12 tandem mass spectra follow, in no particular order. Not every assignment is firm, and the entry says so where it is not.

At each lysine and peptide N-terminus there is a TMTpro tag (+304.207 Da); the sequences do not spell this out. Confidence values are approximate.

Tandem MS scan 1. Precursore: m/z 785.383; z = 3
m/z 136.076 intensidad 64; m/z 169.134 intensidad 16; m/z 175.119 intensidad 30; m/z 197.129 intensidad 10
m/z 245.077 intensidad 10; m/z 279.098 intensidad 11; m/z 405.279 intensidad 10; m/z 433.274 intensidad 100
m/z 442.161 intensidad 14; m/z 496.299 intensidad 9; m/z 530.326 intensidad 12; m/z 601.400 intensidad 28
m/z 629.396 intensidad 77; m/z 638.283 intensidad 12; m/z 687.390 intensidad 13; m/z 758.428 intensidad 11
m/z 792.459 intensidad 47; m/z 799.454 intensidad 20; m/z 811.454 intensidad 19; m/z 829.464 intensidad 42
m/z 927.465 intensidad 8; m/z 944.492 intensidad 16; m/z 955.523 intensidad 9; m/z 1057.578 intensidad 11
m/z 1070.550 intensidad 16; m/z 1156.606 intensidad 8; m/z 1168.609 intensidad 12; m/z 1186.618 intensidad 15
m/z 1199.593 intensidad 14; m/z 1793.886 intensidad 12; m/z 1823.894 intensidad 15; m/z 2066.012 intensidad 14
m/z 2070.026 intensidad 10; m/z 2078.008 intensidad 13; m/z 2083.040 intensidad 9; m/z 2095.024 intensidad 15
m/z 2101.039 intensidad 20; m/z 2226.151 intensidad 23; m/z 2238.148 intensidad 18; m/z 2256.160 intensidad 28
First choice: QPVYYDELDAASSS[+79.9663]LRR (low) / QPVYYDELDAASS[+79.9663]SLRR (very low) / QPVYYDELDAAS[+79.9663]SSLRR (very low)
Observed mass: 2353.127 Da
Ion assignments for the leading candidate: b1 at 433.274 | b3 at 629.396 | imm. Y at 136.076 | b4 at 792.459 | y8-98 at 829.464 | y1 at 175.119 | a3 at 601.400 | y9-98 at 944.492 | b6 at 1070.550 | int(PV-28) at 169.134 | y16-98 at 1823.894 | y11-98 at 1186.618 | int(YYD) at 442.161 | b7 at 1199.593 | y6-98 at 687.390 | b2 at 530.326 | int(PVYYD) at 638.283 | y10-98 at 1057.578 | int(YD) at 279.098 | y7-98 at 758.428 | a1 at 405.279 | int(DE) at 245.077 | int(PV) at 197.129 | b5 at 955.523

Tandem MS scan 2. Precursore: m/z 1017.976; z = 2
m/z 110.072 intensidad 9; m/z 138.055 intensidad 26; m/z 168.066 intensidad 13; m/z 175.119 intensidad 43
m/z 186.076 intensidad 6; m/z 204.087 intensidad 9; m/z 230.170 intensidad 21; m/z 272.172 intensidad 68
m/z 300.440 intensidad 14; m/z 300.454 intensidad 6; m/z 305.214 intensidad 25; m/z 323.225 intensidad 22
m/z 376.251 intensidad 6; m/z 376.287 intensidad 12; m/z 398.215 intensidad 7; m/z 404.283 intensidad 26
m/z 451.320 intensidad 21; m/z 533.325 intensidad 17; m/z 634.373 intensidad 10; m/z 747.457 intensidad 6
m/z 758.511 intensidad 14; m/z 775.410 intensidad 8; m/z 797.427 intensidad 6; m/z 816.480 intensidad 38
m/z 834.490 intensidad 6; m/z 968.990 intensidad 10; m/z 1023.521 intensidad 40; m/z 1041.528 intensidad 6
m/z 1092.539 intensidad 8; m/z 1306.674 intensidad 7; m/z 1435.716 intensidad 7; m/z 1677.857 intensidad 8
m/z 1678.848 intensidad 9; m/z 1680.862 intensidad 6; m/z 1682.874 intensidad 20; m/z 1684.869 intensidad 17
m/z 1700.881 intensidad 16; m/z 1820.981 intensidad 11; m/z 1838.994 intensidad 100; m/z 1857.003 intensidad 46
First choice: VETLS[+79.9663]PESALQGS[+79.9663]PR (high)
Calculated monoisotopic mass: 2033.9397 Da
Share of listed intensity explained: 41%
Observed mass: 2033.937 Da
Ion assignments: y2 at 272.172 | y1 at 175.119 | y10-98 at 1023.521 | b5-98 at 816.480 | b1 at 404.283 | whole tag at 305.214 | b2 at 533.325 | a1 at 376.287 | b3 at 634.373 | parent-98^2 at 968.990 | y4-98 at 398.215 | y8-98 at 797.427 | b4 at 747.457

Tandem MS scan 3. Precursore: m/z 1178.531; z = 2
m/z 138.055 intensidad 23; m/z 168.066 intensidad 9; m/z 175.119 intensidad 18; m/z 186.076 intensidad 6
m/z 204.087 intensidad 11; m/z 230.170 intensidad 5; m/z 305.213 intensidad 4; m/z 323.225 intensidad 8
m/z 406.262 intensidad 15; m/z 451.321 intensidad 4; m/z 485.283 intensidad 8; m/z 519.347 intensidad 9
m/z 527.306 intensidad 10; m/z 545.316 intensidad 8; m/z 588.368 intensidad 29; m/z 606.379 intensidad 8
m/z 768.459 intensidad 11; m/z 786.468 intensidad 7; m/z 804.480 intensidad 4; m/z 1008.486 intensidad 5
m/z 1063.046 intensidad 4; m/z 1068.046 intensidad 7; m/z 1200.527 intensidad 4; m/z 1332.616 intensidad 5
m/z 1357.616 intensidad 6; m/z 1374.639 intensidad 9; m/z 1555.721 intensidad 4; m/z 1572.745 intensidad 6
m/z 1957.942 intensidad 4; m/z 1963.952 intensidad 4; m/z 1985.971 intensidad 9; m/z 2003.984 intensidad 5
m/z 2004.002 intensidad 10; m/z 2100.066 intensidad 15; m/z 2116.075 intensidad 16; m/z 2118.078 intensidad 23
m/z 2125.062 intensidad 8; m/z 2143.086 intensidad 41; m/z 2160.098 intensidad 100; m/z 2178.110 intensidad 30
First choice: TLSPT[+79.9663]PS[+79.9663]AEGYQDVRDR (low) / TLS[+79.9663]PTPS[+79.9663]AEGYQDVRDR (very low)
Observed mass: 2355.047 Da
Ion assignments for the leading candidate: b3-18 at 588.368 | y1 at 175.119 | b1 at 406.262 | y4-18 at 527.306 | b2 at 519.347 | y12-98 at 1374.639 | y4 at 545.316 | b3 at 606.379 | b5-98 at 786.468 | y8 at 1008.486 | whole tag at 305.213

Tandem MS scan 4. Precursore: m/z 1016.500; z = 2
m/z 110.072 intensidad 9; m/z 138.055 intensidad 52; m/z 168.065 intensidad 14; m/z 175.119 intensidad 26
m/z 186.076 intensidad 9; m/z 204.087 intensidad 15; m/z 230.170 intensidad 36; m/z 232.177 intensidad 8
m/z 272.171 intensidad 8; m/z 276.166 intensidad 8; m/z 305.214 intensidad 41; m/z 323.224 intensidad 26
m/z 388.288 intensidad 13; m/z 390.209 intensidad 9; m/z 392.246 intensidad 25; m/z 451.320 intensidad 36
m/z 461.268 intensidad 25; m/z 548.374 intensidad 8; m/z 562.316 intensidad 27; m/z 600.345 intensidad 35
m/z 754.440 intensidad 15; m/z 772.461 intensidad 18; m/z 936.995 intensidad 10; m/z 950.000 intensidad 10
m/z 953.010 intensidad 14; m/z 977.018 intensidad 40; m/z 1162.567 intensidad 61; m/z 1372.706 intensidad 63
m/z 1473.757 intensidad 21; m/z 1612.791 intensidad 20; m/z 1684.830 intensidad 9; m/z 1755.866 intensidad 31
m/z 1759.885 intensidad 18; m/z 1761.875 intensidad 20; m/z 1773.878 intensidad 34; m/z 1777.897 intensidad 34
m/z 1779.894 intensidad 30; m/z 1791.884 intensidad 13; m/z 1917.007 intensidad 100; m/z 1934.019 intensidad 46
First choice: SS[+79.9663]TPLPTISSSAENTR (medium) / SST[+79.9663]PLPTISSSAENTR (very low)
Observed mass: 2030.985 Da
Ion assignments for the leading candidate: y13 at 1372.706 | y11 at 1162.567 | whole tag at 305.214 | b3-98 at 562.316 | y1 at 175.119 | b2-98 at 461.268 | b1 at 392.246 | y14 at 1473.757 | y3 at 390.209 | y2 at 276.166

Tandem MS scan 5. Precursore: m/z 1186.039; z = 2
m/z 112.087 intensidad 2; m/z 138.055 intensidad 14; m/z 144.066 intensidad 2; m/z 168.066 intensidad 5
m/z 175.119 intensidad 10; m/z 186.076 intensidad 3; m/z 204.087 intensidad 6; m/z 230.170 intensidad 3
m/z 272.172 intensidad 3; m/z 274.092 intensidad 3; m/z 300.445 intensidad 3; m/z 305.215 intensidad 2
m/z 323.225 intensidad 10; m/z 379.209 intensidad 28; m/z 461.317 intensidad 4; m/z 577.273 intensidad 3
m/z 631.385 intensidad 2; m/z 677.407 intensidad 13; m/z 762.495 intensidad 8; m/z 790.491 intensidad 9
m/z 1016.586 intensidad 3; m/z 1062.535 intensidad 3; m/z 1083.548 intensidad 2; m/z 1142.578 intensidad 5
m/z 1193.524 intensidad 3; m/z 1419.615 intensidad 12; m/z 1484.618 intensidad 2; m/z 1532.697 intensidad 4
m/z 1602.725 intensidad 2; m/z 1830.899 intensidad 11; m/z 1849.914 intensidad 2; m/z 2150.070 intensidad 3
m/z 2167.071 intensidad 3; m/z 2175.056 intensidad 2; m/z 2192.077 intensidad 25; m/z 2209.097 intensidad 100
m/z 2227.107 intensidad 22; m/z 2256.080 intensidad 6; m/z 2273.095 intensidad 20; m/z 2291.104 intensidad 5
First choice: RFS[+79.9663]IPESGQGGTEM[+15.9949]DGFR (fairly high)
Calculated monoisotopic mass: 2370.0636 Da
Share of listed intensity explained: 25%
Observed mass: 2370.063 Da
Ion assignments: y3 at 379.209 | b3-98 at 677.407 | y14-64 at 1419.615 | y1 at 175.119 | b4-98 at 790.491 | y15-64 at 1532.697 | b1 at 461.317 | y12-64 at 1193.524 | b6-98 at 1016.586 | y5-64 at 577.273 | whole tag at 305.215 | imm. R-17 at 112.087

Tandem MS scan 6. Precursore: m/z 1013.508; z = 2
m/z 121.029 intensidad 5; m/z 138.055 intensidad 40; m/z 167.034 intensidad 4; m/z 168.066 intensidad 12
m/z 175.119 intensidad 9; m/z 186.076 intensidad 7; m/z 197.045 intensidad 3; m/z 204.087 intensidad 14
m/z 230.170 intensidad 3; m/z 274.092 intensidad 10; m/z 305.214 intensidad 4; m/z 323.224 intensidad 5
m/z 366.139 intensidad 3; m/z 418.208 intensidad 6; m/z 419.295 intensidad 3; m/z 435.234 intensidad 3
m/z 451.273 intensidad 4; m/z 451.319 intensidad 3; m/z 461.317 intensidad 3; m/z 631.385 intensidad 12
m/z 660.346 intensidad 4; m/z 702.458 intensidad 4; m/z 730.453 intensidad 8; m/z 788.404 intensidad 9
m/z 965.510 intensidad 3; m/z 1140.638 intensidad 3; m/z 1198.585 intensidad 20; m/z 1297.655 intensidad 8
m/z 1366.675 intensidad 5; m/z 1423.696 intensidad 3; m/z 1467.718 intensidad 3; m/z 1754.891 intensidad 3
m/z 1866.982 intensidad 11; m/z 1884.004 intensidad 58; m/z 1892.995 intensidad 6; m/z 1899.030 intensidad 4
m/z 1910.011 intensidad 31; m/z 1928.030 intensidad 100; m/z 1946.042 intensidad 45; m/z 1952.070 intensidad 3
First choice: RTS[+79.9663]VPSPEQPQPYR (medium) / RT[+79.9663]SVPSPEQPQPYR (very low)
Observed mass: 2025.001 Da
Ion assignments for the leading candidate: y10 at 1198.585 | b3-98 at 631.385 | y1 at 175.119 | y6 at 788.404 | b4-98 at 730.453 | y11 at 1297.655 | y3-17 at 418.208 | b9 at 1366.675 | y5 at 660.346 | whole tag at 305.214 | b1 at 461.317 | y13-98 at 1467.718 | y3 at 435.234 | b8-98 at 1140.638

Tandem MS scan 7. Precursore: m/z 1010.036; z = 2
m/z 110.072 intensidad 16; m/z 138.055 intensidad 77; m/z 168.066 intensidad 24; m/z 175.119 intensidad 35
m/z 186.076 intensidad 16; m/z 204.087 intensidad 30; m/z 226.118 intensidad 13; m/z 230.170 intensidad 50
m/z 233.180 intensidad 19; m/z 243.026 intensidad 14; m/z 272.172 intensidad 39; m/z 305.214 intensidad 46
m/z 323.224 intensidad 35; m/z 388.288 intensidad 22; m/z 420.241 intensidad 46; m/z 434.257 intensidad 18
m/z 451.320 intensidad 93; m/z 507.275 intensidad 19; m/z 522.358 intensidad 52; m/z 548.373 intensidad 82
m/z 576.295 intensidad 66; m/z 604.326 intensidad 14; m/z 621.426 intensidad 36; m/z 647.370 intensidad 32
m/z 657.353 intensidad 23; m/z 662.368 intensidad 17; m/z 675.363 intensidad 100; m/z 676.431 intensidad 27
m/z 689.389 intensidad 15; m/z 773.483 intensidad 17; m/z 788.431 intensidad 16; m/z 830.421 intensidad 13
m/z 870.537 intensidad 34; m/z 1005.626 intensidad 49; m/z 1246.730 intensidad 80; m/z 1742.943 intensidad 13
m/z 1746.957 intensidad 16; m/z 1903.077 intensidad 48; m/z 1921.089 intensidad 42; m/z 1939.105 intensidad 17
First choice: DSS[+79.9663]VPGSPSSIVAK (high)
Calculated monoisotopic mass: 2018.0582 Da
Share of listed intensity explained: 41%
Observed mass: 2018.057 Da
Ion assignments: b4-98 at 675.363 | y1 at 451.320 | y10 at 1246.730 | b3-98 at 576.295 | y2 at 522.358 | y7 at 1005.626 | whole tag at 305.214 | b1 at 420.241 | y3 at 621.426 | b2 at 507.275

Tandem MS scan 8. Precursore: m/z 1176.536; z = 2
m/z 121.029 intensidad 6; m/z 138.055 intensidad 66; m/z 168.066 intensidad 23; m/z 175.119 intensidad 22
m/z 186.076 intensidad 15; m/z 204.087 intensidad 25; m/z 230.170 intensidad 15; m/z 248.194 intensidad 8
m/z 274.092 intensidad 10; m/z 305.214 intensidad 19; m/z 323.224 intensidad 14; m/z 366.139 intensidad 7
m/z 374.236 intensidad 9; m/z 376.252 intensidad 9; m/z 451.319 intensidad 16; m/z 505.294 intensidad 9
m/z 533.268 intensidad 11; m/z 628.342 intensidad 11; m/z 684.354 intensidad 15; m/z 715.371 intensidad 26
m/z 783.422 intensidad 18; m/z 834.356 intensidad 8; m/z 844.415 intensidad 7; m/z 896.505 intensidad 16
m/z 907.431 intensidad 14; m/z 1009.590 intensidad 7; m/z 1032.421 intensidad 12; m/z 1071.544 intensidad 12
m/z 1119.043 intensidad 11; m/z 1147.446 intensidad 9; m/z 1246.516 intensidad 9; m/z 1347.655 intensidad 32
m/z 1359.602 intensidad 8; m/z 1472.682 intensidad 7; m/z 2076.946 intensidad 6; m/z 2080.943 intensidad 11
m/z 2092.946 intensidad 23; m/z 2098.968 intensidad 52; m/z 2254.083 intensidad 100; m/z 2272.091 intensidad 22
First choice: S[+79.9663]TETSDFENIESPLNER (medium) / STETS[+79.9663]DFENIESPLNER (very low) / STET[+79.9663]SDFENIESPLNER (very low)
Observed mass: 2351.057 Da
Ion assignments for the leading candidate: y11 at 1347.655 | y6 at 715.371 | y1 at 175.119 | whole tag at 305.214 | b6-98 at 907.431 | y9 at 1071.544 | y5 at 628.342 | y7 at 844.415

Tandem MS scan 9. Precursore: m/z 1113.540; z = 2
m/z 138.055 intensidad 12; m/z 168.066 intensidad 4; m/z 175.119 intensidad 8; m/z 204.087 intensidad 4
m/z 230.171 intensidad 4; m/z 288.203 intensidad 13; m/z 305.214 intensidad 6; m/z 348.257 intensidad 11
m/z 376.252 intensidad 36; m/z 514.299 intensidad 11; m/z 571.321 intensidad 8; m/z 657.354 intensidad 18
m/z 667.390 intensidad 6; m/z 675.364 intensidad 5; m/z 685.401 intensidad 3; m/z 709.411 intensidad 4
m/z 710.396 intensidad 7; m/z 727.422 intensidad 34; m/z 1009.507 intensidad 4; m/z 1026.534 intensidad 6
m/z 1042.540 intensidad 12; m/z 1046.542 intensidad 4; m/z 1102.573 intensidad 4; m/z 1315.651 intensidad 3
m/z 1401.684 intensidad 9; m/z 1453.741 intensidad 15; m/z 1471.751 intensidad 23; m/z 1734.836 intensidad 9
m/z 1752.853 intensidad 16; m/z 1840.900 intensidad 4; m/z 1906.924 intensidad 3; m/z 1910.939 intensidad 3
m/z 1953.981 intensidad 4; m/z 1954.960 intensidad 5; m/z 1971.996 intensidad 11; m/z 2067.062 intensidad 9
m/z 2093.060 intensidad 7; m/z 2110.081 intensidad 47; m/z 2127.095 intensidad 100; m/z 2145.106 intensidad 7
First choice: APSDSSLGT[+79.9663]PSDGRPELR (low) / APSDS[+79.9663]SLGTPSDGRPELR (very low) / APSDSS[+79.9663]LGTPSDGRPELR (very low) / APS[+79.9663]DSSLGTPSDGRPELR (very low)
Observed mass: 2225.065 Da
Ion assignments for the leading candidate: b1 at 376.252 | y6 at 727.422 | b4-18 at 657.354 | y17-98 at 1752.853 | y14-98 at 1453.741 | y2 at 288.203 | a1 at 348.257 | y4 at 514.299 | b12-98 at 1401.684 | y1 at 175.119 | y6-17 at 710.396 | y9 at 1026.534 | whole tag at 305.214 | b4 at 675.364 | b16-98 at 1840.900 | y6-18 at 709.411 | b17-98 at 1953.981 | b9-98 at 1102.573 | y9-17 at 1009.507

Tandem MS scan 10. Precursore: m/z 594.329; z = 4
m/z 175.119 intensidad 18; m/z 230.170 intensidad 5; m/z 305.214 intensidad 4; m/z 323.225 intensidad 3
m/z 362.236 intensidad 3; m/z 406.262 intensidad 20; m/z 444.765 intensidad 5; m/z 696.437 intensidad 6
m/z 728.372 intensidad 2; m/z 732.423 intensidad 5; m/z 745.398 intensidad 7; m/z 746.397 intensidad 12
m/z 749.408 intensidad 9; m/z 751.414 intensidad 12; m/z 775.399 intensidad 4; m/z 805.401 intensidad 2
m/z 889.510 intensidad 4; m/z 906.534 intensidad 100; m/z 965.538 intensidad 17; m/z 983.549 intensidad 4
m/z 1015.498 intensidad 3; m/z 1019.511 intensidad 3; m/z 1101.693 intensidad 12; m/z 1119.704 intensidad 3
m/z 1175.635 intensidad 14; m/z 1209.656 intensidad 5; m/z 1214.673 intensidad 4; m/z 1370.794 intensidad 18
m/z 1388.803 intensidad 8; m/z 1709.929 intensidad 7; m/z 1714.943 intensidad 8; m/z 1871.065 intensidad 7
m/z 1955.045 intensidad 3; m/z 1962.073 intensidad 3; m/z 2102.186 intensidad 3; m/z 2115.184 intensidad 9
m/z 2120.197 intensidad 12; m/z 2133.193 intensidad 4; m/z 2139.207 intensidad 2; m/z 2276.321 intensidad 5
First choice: TPPKS[+79.9663]PGDPSKDR (fairly high)
Calculated monoisotopic mass: 2373.2875 Da
Share of listed intensity explained: 56%
Observed mass: 2373.287 Da
Ion assignments: y5 at 906.534 | b1 at 406.262 | b8-98 at 1370.794 | y1 at 175.119 | y8 at 1175.635 | b5-98 at 1101.693 | y12-98 at 1871.065 | int(DPSK) at 732.423 | y5-18^2 at 444.765 | y5-17 at 889.510 | whole tag at 305.214 | b12-98 at 2102.186

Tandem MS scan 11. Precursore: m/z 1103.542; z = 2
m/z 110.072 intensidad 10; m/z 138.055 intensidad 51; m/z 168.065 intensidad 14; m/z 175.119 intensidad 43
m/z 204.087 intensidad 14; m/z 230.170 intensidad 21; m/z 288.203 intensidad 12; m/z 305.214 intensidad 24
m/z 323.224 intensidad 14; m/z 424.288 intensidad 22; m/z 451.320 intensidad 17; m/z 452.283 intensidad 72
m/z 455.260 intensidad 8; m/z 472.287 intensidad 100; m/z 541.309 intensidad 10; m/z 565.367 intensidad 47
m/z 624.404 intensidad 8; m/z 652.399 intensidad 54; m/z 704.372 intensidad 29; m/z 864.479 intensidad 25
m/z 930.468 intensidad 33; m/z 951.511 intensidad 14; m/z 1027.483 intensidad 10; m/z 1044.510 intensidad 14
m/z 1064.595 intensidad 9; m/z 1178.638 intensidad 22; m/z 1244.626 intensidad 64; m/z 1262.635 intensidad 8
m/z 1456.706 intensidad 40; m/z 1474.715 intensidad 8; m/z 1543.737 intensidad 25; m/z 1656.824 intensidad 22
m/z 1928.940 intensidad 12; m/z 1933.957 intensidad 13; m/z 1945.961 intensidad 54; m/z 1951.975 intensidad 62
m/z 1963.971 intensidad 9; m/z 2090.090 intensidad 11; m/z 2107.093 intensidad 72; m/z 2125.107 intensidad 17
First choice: FLSPDSINPEYS[+79.9663]PSLR (high)
Calculated monoisotopic mass: 2205.0680 Da
Share of listed intensity explained: 63%
Observed mass: 2205.069 Da
Ion assignments: y4 at 472.287 | b1 at 452.283 | y11-98 at 1244.626 | b3 at 652.399 | b2 at 565.367 | y1 at 175.119 | y13-98 at 1456.706 | y8-98 at 930.468 | y6-98 at 704.372 | b5 at 864.479 | y14-98 at 1543.737 | whole tag at 305.214 | y15-98 at 1656.824 | a1 at 424.288 | b8 at 1178.638 | y9-98 at 1044.510 | b6 at 951.511 | y2 at 288.203 | y5-98 at 541.309 | b7 at 1064.595 | a3 at 624.404 | y4-17 at 455.260

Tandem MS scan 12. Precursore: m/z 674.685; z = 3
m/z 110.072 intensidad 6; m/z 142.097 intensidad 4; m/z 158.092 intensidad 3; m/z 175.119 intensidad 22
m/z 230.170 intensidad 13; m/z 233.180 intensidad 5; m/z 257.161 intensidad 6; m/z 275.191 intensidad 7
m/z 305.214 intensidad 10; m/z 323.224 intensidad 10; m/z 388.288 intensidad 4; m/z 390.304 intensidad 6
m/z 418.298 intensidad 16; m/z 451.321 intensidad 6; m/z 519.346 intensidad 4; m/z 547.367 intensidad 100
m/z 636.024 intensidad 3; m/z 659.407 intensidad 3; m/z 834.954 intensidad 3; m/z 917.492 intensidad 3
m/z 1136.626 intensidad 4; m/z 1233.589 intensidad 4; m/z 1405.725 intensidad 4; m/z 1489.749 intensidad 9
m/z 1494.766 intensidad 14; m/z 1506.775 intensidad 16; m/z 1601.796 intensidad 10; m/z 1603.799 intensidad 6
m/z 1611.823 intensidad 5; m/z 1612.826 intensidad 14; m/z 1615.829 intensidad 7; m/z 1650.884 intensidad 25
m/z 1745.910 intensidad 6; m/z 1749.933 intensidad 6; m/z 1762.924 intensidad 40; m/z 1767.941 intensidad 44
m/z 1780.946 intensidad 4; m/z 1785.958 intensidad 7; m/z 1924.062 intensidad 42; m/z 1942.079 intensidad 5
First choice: ITAS[+79.9663]EEEKGDVR (high)
Calculated monoisotopic mass: 2021.0327 Da
Share of listed intensity explained: 27%
Observed mass: 2021.033 Da
Ion assignments: b10-98 at 1650.884 | y1 at 175.119 | b1 at 418.298 | y11-98 at 1506.775 | whole tag at 305.214 | b9-18 at 1615.829 | b11-98 at 1749.933 | a1 at 390.304 | y2-17 at 257.161 | b2 at 519.346 | y7 at 1136.626 | y10-98 at 1405.725 | b4-98 at 659.407 | y1-17 at 158.092 | b6-98 at 917.492

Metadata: Sample origin: Homo sapiens. SP3 digestion with Lys-C/trypsin, serial TiO2 then Fe-NTA phosphopeptide enrichment, TMTpro labelling, high-pH reversed-phase fractionation into 12 fractions, nanoLC C18 on Q Exactive HF-X, MS2 by HCD. Proteolysis was carried out with trypsin. Measurements were performed with Q Exactive HF-X as the instrument. These are deconvoluted peaks, so an ion of higher charge, the precursor included, can appear at its 1+ m/z.